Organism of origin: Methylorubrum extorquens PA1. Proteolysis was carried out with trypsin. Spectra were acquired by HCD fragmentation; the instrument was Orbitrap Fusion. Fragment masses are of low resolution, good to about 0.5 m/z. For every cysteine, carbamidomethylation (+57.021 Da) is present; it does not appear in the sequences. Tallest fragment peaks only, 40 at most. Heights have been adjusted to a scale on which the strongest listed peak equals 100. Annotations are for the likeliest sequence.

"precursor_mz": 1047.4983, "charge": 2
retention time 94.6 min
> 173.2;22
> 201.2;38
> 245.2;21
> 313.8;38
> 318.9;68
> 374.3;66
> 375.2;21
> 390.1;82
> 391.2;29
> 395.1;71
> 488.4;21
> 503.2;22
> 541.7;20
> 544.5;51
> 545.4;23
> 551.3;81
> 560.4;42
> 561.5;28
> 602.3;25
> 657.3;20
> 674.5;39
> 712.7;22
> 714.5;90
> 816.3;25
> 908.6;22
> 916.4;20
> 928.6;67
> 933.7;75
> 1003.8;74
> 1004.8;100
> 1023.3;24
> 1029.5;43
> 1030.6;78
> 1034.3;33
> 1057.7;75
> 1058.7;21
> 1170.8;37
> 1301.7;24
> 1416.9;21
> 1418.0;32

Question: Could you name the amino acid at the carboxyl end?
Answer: R (arginine).

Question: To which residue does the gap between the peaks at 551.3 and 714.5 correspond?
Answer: Subtraction gives 163.2, which matches the residue mass of tyrosine (Y) (163.1).

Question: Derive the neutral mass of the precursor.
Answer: With 1.00728 as the proton mass, (m/z − 1.00728) × 2 = 2092.982 Da.

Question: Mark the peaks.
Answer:
- y3 +GYR, 395.1
- y5 +GV, 551.3
- y6 +Y, 714.5
- y8 +TL, 928.6
- y9 +E, 1057.7
- y10 +I, 1170.8
- y11 +M, 1301.7
- y12 +D, 1416.9
- b2 +VT, 201.2
- a2, 173.2
- a5, 503.2
- y9 isotope, 1058.7

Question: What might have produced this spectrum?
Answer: VTDQSFDMIETLYGVGYR (confidence 99%)

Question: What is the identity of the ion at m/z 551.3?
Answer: m/z: 551.3 | Ion: y5 | Description: the last 5 residues (GVGYR), charge 1+

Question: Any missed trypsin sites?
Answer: Missed cleavages: none.

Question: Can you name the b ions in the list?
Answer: b2.